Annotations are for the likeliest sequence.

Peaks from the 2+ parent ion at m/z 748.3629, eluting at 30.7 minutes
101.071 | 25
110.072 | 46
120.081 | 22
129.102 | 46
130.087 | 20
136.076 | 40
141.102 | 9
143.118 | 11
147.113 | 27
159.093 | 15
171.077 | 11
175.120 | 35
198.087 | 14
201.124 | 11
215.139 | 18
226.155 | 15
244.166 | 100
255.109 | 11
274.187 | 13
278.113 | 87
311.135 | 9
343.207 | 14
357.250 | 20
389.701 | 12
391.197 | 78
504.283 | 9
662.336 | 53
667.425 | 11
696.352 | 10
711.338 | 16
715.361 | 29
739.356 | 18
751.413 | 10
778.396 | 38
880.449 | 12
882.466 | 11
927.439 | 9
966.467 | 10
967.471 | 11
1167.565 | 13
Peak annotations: 662.34 (y11++), 175.12 (y1), 101.07 (imm(Q)), 120.08 (imm(F)), 739.36 (precursor-H2O++), 1167.57 (y10), 880.45 (y7), 751.41 (y6)
Ranking: {"D[Carbamidomethyl]RSAEETFQLSR": 0.25, "[Carbamidomethyl]-DRSAEETFQLSR": 0.15}
Too few site-determining ions to place the modification firmly.
Precursor neutral mass: 1494.711 Da

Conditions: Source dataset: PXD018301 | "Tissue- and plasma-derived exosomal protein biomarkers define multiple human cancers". Species listed for the study: Homo sapiens and Mus musculus. The study profiles the proteome of exosomes and exomeres from cancer cell lines, tissue explants, plasma and other bodily fluids to find pan-exosome markers and cancer-specific exosomal protein biomarkers. Recorded for this sample: strain: 4T1 (breast cancer cell line); material: exosomes from cell culture supernatant; extract: sequential ultracentrifugation, tryptic digest. Cleaved with trypsin. Dissociation method: HCD.